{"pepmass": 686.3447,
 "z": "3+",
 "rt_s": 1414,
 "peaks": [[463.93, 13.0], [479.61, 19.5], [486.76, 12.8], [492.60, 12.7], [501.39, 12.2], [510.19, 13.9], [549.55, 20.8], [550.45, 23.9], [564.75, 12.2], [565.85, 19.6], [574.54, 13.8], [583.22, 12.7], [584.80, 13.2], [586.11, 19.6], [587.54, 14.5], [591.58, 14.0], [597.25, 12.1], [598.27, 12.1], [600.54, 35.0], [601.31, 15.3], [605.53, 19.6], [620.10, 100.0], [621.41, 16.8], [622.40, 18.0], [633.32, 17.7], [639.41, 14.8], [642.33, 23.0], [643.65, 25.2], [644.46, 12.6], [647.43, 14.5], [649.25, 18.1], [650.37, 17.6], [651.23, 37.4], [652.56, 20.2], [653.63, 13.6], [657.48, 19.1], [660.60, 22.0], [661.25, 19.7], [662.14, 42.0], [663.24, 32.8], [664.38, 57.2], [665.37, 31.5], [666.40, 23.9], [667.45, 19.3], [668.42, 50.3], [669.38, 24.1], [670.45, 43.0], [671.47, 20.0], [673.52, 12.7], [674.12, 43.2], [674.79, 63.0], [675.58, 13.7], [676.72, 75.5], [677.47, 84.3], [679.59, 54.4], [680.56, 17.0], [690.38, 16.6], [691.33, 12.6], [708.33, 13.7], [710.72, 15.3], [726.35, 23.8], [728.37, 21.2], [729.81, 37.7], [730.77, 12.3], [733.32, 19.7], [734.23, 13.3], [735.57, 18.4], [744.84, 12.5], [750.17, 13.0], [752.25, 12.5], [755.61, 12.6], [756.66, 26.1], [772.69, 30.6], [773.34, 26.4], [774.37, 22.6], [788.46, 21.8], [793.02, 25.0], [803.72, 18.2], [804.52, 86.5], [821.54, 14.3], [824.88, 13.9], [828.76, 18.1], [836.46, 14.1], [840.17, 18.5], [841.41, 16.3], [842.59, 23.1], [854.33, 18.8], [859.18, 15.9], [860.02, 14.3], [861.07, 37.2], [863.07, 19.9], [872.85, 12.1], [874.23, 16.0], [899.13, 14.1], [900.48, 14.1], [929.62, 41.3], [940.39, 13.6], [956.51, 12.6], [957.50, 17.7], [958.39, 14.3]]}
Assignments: 708.33 y5, 804.52 y13++, 861.07 y14++, 929.62 y15++, 620.10 y15+++
Leading candidate: AQHLHQLAADTYKEFER
P(correct): 0.90
Modifications: none
Calculated mass: 2056.0126 Da
Matched intensity: 12%
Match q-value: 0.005
Residues whose order the peaks leave open: A1-Q2, H5-Y12, K13-R17

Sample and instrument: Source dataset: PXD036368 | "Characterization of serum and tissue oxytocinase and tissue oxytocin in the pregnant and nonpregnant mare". Sample: Equus caballus. The proteins were cleaved with trypsin. The instrument was Orbitrap Fusion. Low-resolution MS/MS; allow 0.5 m/z on fragment masses.